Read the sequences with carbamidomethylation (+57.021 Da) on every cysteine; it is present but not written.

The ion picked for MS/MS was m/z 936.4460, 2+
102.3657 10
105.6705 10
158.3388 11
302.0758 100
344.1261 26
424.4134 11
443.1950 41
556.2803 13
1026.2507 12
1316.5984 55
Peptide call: DPMVIPSTTDPEDEGLR
Confidence: 0.60
Fragment matches: 1316.60 y12+, 344.13 b3+ +DPM, 443.20 b4+ +V, 556.28 b5+ +I

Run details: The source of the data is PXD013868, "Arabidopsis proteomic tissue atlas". In terms of species, the sample is from Arabidopsis thaliana. The sample: strain: Columbia-0; genotype: wild type. Digestion protease: trypsin. Acquisition details: instrument Q Exactive HF, fragmentation HCD.